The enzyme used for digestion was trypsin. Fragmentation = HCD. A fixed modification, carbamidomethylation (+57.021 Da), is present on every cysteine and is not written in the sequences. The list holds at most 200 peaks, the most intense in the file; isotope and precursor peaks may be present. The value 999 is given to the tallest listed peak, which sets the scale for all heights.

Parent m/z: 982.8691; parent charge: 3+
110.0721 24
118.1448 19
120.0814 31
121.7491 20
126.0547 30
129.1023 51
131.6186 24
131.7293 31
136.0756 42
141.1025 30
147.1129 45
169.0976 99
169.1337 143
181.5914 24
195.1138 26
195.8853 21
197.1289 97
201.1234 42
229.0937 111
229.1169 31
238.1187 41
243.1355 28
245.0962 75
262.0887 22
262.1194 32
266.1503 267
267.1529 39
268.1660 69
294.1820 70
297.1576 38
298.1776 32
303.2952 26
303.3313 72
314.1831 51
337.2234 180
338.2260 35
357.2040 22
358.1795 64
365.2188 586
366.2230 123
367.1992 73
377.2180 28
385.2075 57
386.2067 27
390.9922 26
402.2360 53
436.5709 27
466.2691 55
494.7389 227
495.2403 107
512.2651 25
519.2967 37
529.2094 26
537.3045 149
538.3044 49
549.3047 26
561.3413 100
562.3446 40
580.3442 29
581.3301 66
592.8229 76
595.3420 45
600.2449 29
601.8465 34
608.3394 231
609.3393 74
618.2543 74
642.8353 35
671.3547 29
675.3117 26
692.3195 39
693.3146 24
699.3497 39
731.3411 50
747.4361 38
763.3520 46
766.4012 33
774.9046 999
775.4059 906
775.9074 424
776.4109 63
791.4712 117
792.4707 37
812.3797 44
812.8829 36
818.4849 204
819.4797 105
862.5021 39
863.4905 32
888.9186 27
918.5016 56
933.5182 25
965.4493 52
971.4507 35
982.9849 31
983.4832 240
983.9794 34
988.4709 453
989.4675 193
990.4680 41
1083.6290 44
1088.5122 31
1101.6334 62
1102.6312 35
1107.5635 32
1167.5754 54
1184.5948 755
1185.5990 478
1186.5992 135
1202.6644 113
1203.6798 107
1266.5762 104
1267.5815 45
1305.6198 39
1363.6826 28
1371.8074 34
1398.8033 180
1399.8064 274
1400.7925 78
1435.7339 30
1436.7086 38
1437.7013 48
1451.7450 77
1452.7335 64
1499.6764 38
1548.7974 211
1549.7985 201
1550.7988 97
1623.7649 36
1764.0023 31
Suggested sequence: APPVTAAPLPSVTPVPPAVPVPQANTSNEK 99%
Theoretical neutral mass: 2945.5862 Da; Error: -0.3 ppm; Explained intensity: 73%; Residues whose order the peaks leave open: A1-P2, P8-L9, P10-V12, T13-V15, P17-V19, P20-V21, P22-Q23, N25-E29
Peak assignments:
129.1023  y1-H2O
141.1025  a2
147.1129  y1
169.0976  b2
169.1337  PV-CO internal
195.1138  PP internal
197.1289  PV internal
201.1234  VT internal
266.1503  b3
267.1529  b3 iso1
268.1660  PAV internal
294.1820  PPV internal
297.1576  PQA internal
298.1776  PVT internal
337.2234  a4
338.2260  a4 iso1
365.2188  b4
366.2230  b4 iso1
385.2075  PSVT internal
466.2691  b5
494.7389  y9 2+
495.2403  y9 2+ iso1
519.2967  b6-H2O
537.3045  b6
538.3044  b6 iso1
561.3413  PVPPAV internal
562.3446  PVPPAV internal iso1
580.3442  a7
581.3301  PSVTPV internal
595.3420  PLPSVT internal
608.3394  b7
609.3393  b7 iso1
692.3195  y6
763.3520  y7
766.4012  y15-NH3 2+
774.9046  y15 2+
775.4059  y15 2+ iso1
775.9074  y15 2+ iso2
776.4109  y15 2+ iso3
818.4849  b9
971.4507  y9-NH3
988.4709  y9
989.4675  y9 iso1
990.4680  y9 iso2
1083.6290  b12-H2O
1101.6334  b12
1102.6312  b12 iso1
1167.5754  y11-NH3
1184.5948  y11
1185.5990  y11 iso1
1186.5992  y11 iso2
1398.8033  b15
1399.8064  b15 iso1
1451.7450  y14
1548.7974  y15
1549.7985  y15 iso1
1550.7988  y15 iso2